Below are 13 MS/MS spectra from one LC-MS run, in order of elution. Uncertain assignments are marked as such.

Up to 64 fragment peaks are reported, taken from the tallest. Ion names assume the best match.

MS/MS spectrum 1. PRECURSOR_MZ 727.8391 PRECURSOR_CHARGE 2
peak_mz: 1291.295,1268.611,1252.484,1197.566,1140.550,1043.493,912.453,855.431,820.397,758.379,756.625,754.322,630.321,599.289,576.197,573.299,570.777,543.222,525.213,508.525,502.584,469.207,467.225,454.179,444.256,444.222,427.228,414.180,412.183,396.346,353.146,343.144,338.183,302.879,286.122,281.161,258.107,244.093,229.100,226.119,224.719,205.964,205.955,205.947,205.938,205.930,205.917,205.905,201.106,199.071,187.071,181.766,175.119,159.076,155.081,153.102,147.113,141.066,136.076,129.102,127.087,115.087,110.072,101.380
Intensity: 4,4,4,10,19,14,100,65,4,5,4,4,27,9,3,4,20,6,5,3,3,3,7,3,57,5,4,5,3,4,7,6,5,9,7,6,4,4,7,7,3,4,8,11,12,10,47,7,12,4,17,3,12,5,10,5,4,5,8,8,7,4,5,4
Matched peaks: y1 +R at 175.119, y4 +P[Oxidation]GV at 444.256, y5 +E at 573.299, y6 +G at 630.321, y7 +Q at 758.379, y8 +P at 855.431, y9 +G at 912.453, y10 +M at 1043.493, y11 +P at 1140.550, y11++ at 570.777, y12 +G at 1197.566, y12++ at 599.289, y13 +A at 1268.611, b2 +GE at 187.071, b3 +A at 258.107, b5 +GP at 412.183, b6 +M at 543.222, y4-NH3 at 427.228, b6-H2O at 525.213, a2 at 159.076, int(GP-CO) at 127.087, int(GP) at 155.081, int(PM-CO) at 201.106, int(PQ) at 226.119, int(PM) at 229.100, int(GPM) at 286.122, int(GPMG) at 343.144, int(MGPQ) at 414.180
Peptide: GEAGPMGPQGEP[Oxidation]GVR (70%); none of these (30%)
Observed mass: 1453.664 Da

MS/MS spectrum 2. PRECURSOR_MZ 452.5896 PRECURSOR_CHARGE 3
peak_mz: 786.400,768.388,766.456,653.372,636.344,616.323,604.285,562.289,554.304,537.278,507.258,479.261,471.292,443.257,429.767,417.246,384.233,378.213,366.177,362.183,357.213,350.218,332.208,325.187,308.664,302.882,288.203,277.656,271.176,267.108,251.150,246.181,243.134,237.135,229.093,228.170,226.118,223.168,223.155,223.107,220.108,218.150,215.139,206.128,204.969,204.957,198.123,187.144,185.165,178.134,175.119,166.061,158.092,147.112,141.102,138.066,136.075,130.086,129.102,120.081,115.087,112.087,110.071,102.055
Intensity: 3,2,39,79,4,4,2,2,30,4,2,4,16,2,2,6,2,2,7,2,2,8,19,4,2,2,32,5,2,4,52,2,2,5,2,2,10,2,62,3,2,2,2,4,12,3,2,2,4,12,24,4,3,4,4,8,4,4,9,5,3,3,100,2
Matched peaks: y1 +K at 147.112, y2 +V at 246.181, y4 +PQ at 471.292, b2 +KV at 228.170, b7 at 786.400, y1-H2O at 129.102, y1-NH3 at 130.086, y3-NH3 at 357.213, b7-H2O at 768.388, imm(E) at 102.055
Peptide: KVLEDNSVPQVK (75%); none of these (25%)
Observed mass: 1354.747 Da

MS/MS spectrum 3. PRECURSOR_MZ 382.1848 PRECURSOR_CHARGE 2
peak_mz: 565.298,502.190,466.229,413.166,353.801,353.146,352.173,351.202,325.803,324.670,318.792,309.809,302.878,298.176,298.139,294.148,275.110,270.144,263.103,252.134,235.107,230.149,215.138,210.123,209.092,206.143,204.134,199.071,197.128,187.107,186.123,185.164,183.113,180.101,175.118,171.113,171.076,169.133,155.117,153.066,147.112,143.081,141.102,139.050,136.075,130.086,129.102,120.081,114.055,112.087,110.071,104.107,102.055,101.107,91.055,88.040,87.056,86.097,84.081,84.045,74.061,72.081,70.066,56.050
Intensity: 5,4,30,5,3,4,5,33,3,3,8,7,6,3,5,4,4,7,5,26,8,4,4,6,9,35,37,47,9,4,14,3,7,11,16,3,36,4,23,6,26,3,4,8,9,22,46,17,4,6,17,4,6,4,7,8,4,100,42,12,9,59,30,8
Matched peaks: y1 +K at 147.112, y2 +G at 204.134, y3 +F at 351.202, y4 +D at 466.229, y5 +V at 565.298, b2 +[Delta:H(2)C(2)]-DG at 199.071, b3 +V at 298.139, b4 +D at 413.166, y1-H2O at 129.102, y1-NH3 at 130.086, y2-H2O at 186.123, y2-NH3 at 187.107, a1 at 114.055, a2 at 171.076, a3 at 270.144, imm(V) at 72.081, imm(K-NH3) at 84.081, imm(D) at 88.040, imm(K) at 101.107, imm(F) at 120.081
Peptide: [Delta:H(2)C(2)]-DGVDFGK (85%); none of these (15%)
PTMs: an acetaldehyde adduct on the N-terminus | Protein match: Fructose-bisphosphate aldolase B (Aldob, Q91Y97) | Observed mass: 762.355 Da

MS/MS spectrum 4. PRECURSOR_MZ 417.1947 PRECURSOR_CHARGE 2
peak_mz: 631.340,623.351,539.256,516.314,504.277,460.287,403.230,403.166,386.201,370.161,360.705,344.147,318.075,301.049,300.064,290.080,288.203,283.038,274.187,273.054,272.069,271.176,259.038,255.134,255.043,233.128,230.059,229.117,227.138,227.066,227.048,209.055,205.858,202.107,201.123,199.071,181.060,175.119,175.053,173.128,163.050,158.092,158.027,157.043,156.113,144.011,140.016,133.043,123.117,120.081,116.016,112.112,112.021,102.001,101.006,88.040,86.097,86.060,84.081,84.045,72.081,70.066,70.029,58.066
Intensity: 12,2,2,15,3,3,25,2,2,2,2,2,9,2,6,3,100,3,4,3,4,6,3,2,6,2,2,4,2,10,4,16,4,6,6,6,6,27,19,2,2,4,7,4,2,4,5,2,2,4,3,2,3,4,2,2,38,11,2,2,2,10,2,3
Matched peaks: y1 +R at 175.119, y2 +I at 288.203, y3 +D at 403.230, y1-NH3 at 158.092, y2-NH3 at 271.176, y3-NH3 at 386.201, int(DI-CO) at 201.123, int(DI) at 229.117, imm(L/I) at 86.097, imm(D) at 88.040
Peptide: [Acetyl]-DAMADIR (85%); none of these (15%)
PTMs: acetylation on the N-terminus | Protein match: Coiled-coil domain-containing protein 158 (Ccdc158, Q8CDI6) | Observed mass: 832.375 Da

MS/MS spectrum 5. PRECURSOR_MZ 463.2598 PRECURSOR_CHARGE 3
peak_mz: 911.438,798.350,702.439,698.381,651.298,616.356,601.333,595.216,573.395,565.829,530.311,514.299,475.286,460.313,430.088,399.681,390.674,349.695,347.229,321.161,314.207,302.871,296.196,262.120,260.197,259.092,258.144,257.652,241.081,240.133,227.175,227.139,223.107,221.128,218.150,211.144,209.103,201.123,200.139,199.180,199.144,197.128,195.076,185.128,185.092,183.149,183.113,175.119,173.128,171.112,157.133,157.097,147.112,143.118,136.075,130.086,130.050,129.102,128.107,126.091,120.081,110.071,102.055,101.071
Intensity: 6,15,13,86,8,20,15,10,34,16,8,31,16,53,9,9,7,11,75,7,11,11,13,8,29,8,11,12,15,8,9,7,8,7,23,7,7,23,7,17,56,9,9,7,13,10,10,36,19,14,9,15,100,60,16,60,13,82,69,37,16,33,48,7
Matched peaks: none made
Peptide: no peptide assigned
Observed mass: 1386.758 Da

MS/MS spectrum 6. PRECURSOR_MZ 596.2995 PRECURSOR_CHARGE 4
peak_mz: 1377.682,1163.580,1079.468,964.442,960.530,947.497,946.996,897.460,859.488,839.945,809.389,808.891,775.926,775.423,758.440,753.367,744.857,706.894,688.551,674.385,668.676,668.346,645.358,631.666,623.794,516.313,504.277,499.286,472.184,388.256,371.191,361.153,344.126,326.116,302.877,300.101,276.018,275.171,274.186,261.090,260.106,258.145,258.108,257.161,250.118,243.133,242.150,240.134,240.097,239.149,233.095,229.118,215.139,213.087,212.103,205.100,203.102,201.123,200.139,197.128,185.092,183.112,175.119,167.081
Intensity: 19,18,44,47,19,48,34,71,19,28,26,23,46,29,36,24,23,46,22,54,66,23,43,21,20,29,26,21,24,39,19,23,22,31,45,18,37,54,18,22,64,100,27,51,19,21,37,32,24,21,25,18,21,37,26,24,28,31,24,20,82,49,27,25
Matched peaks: y2 +QK at 275.171, y3 +L at 388.256, y4 +Q at 516.313, y5 +E at 645.358, y6 +L at 758.440, y7 +T at 859.488, y8 +T at 960.530, y12++ at 706.894, y13++ +H at 775.423, y14++ +E at 839.945, y15++ +D at 897.460, y16++ +V at 946.996, y16+++ at 631.666, b3 +QTM at 361.153, y2-H2O at 257.161, y2-NH3 at 258.145, y4-NH3 at 499.286, b2-H2O at 212.103, b2-NH3 at 213.087, b3-NH3 at 344.126, b4-H2O at 472.184, int(LEQ) at 371.191, y13++ iso1 at 775.926, y16++ iso1 at 947.497
Peptide: QTMQ[Deamidated]VDEHARPQTTLEQLQK (75%); Q[Deamidated]TMQVDEHARPQTTLEQLQK (10%); QTMQVDEHARPQTTLEQLQK with an M+1 precursor (5%)
Protein match: 3-ketoacyl-CoA thiolase, mitochondrial (Acaa2, Q8BWT1) | Observed mass: 2381.169 Da

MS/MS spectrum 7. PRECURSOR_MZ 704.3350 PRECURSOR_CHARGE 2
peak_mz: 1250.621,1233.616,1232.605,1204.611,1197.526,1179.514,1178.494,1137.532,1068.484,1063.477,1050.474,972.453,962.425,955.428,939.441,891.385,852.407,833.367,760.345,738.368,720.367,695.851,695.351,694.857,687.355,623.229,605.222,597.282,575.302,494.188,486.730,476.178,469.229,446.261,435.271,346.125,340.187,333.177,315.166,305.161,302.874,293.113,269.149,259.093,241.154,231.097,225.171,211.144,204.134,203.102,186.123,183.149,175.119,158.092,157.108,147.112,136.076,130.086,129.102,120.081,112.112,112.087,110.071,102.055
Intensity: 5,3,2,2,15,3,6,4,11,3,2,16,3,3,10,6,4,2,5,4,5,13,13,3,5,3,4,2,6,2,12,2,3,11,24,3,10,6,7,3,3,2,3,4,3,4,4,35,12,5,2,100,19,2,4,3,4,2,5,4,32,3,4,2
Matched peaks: y1 +K at 147.112, y2 +G at 204.134, y3 +E at 333.177, y4 +L at 446.261, y5 +E at 575.302, y6 +Y at 738.368, y7 +N at 852.407, y8 +S at 939.441, y9 +E at 1068.484, y10 +E at 1197.526, b2 +[Delta:H(2)C(2)]-AL at 211.144, b3 +E at 340.187, b4 +E at 469.229, b7 +SNY at 833.367, y1-H2O at 129.102, y1-NH3 at 130.086, y2-H2O at 186.123, y3-H2O at 315.166, y9-H2O at 1050.474, y10-H2O at 1179.514, a2 at 183.149, int(EE-CO) at 231.097, int(EE) at 259.093, int(YE) at 293.113, int(EES) at 346.125, int(ESNY) at 494.188, imm(E) at 102.055, imm(Y) at 136.076
Peptide: [Delta:H(2)C(2)]-ALEESNYELEGK (80%); none of these (20%)
Observed mass: 1406.655 Da

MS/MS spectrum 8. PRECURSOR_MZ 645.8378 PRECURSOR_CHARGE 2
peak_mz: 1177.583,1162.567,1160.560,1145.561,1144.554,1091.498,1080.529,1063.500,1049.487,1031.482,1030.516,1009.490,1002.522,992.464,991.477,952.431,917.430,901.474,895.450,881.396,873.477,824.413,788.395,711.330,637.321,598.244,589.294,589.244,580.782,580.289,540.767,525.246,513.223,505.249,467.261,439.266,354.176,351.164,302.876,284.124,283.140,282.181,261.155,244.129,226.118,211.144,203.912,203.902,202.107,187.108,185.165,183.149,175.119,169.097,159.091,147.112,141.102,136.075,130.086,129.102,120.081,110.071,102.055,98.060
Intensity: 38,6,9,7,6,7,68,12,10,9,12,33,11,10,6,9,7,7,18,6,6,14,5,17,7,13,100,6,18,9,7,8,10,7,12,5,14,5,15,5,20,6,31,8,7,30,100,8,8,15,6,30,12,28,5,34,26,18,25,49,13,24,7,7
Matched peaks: y1 +K at 147.112, y2 +N at 261.155, y5 +GEE[Cation:Na] at 598.244, y6 +L at 711.330, y7 +L at 824.413, y8 +A at 895.450, y9 +N at 1009.490, y9++ at 505.249, y10 +A at 1080.529, y10++ at 540.767, y11 +P at 1177.583, y11++ at 589.294, b2 +LP at 211.144, b3 +A at 282.181, b5 +NA at 467.261, b10 at 1030.516, b11 +N at 1144.554, y1-H2O at 129.102, y1-NH3 at 130.086, y2-NH3 at 244.129, y9-H2O at 991.477, y9-NH3 at 992.464, y10-NH3 at 1063.500, y11-NH3 at 1160.560, y11-H2O++ at 580.289, y11-NH3++ at 580.782, a2 at 183.149, a5 at 439.266, a10 at 1002.522, precursor-NH3++ at 637.321, int(PA-CO) at 141.102, int(PA) at 169.097, int(PAN) at 283.140, int(PANA) at 354.176, imm(E) at 102.055, b11 iso1 at 1145.561
Peptide: LPANALLGEENK and a sodium ion in place of a proton (+21.982 Da), position not fixed by the fragments (90%)
Protein match: Long-chain specific acyl-CoA dehydrogenase, mitochondrial (Acadl, P51174) | Observed mass: 1289.661 Da

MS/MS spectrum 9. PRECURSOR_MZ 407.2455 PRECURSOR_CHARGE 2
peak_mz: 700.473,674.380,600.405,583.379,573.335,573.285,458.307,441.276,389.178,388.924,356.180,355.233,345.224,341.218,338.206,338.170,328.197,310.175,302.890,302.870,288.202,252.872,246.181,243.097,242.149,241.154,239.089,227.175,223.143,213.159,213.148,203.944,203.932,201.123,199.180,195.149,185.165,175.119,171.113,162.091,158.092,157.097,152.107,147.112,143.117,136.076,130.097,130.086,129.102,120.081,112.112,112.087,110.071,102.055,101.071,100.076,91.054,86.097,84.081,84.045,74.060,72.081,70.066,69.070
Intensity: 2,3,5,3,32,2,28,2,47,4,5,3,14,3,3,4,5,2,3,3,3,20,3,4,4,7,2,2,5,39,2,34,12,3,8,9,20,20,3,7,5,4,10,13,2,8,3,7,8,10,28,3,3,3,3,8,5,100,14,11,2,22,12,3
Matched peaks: y1 +R at 175.119, y2 +I at 288.202, y3 +G at 345.224, y4 +I at 458.307, y5 +D at 573.335, y6 +T at 674.380, b2 +[Delta:H(2)C(2)]-LT at 241.154, b3 +D at 356.180, y1-NH3 at 158.092, y3-NH3 at 328.197, y4-NH3 at 441.276, b2-H2O at 223.143, b3-H2O at 338.170, a1 at 112.112, a2 at 213.159, int(IG-CO) at 143.117, int(IG) at 171.113, imm(T) at 74.060, imm(L/I) at 86.097, imm(R-NH3) at 112.087
Peptide: [Delta:H(2)C(2)]-LTDIGIR (90%)
PTMs: an acetaldehyde adduct on the N-terminus | Observed mass: 812.476 Da

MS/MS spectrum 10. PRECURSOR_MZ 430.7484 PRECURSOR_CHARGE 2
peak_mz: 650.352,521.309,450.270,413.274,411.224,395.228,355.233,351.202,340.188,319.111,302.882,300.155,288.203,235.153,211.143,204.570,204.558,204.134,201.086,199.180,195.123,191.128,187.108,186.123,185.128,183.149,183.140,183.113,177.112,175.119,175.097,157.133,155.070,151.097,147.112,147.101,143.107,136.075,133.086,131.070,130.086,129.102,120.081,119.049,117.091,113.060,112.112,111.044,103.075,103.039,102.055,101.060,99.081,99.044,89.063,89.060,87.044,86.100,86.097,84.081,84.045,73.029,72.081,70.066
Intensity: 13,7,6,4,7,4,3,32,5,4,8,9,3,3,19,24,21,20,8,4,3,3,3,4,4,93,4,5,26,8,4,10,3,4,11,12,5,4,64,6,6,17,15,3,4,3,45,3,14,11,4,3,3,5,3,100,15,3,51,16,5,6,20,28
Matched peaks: y1 +K at 147.112, y2 +G at 204.134, y3 +F at 351.202, y4 +V at 450.270, y5 +A at 521.309, y6 +E at 650.352, b2 +[Delta:H(2)C(2)]-AL at 211.143, b3 +E at 340.188, b4 +A at 411.224, y1-H2O at 129.102, y1-NH3 at 130.086, y2-H2O at 186.123, y2-NH3 at 187.108, a1 at 70.066, a2 at 183.149, int(EAV) at 300.155, imm(V) at 72.081, imm(E-H2O) at 84.045, imm(K-NH3) at 84.081, imm(L/I) at 86.097, imm(E) at 102.055, imm(F) at 120.081
Peptide: [Delta:H(2)C(2)]-ALEAVFGK (85%); none of these (15%)
PTMs: an acetaldehyde adduct on the N-terminus | Observed mass: 859.482 Da

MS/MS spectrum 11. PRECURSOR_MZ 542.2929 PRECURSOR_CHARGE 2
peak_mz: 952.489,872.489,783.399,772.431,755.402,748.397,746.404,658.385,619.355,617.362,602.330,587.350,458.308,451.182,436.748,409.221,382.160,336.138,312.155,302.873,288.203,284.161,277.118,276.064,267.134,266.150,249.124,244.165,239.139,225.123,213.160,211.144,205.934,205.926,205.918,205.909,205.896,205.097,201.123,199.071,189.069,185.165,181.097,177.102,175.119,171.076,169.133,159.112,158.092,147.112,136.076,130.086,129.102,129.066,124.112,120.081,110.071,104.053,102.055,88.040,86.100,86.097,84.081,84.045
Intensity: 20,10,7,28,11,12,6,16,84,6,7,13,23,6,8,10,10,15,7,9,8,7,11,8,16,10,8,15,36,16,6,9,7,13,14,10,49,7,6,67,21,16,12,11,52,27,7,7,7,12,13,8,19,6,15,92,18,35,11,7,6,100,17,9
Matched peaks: y1 +R at 175.119, y2 +L at 288.203, y4 +GL at 458.308, y5 +E at 587.350, y6 +A at 658.385, y7 +N at 772.431, b2 +[Delta:H(2)C(2)]-DG at 199.071, b3 +L at 312.155, y1-NH3 at 158.092, y7-NH3 at 755.402, a2 at 171.076, a3 at 284.161, imm(E-H2O) at 84.045, imm(L/I) at 86.097, imm(D) at 88.040, imm(E) at 102.055
Peptide: [Delta:H(2)C(2)]-DGLNAEGLLR (85%); none of these (15%)
PTMs: an acetaldehyde adduct on the N-terminus | Protein match: Regucalcin (Rgn, Q64374) | Observed mass: 1082.571 Da

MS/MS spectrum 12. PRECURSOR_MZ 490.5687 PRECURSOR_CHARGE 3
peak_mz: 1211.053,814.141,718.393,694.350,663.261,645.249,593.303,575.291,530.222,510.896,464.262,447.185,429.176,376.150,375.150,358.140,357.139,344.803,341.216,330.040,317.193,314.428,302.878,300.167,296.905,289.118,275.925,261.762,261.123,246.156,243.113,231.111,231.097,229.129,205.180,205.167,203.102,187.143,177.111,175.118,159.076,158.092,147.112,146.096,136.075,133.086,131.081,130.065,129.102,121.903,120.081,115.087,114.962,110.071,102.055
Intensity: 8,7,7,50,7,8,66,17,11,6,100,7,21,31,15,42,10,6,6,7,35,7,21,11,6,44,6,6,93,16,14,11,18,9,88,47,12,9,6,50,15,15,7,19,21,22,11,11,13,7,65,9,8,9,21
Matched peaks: y1 +R at 175.118, y2 +A at 246.156, y3 +A at 317.193, y4 +F at 464.262, y5 +E at 593.303, y6 +T at 694.350, b2 +[Delta:H(2)C(2)]-DF at 289.118, b3 +S at 376.150, b4 +A at 447.185, b6 +TD at 663.261, y1-NH3 at 158.092, y2-NH3 at 229.129, y3-NH3 at 300.167, y5-H2O at 575.291, b3-H2O at 358.140, b4-H2O at 429.176, b5-H2O at 530.222, b6-H2O at 645.249, a2 at 261.123, int(SA-CO) at 131.081, int(SA) at 159.076, int(TE-CO) at 203.102, int(TE) at 231.097, int(SATD) at 375.150, imm(E) at 102.055, imm(F) at 120.081
Peptide: [Delta:H(2)C(2)]-DFSATDLTEFAAR (90%)
PTMs: an acetaldehyde adduct on the N-terminus | Protein match: 3-ketoacyl-CoA thiolase, mitochondrial (Acaa2, Q8BWT1) | Observed mass: 1468.684 Da

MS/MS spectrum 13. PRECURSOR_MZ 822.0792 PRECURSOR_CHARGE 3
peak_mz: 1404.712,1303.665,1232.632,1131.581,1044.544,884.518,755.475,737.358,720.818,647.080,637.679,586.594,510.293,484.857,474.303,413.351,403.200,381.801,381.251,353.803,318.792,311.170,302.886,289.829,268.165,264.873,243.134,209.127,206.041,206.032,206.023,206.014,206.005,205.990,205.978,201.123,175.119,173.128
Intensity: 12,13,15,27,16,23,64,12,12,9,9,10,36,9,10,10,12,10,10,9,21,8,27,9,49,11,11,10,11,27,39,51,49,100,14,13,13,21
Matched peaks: y1 +R at 175.119, y4 +SVL at 474.303, y7 +PLA at 755.475, y8 +E at 884.518, y9 +C[Carbamidomethyl] at 1044.544, y10 +S at 1131.581, y11 +T at 1232.632, y12 +A at 1303.665, y13 +T at 1404.712, b2 +[Delta:H(2)C(2)]-LQ at 268.165, b3 +L at 381.251, b4 +E at 510.293
Peptide: [Delta:H(2)C(2)]-LQLEYC[Carbamidomethyl]NLTATSC[Carbamidomethyl]EPLASVLR (85%); none of these (15%)
PTMs: an acetaldehyde adduct on the N-terminus, carbamidomethylation on C6 and carbamidomethylation on C13 | Protein match: Ribonuclease inhibitor (Rnh1, Q91VI7) | Observed mass: 2463.216 Da

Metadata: Sample origin: Mus musculus. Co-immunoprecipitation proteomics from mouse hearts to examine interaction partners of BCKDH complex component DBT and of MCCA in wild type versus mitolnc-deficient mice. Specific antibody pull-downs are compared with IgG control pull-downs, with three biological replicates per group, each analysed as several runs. Recorded for this sample: genotype: wild type; treatment: IgG control pull-down. Digestion was done with trypsin. Note that the data were acquired on Q Exactive with HCD fragmentation.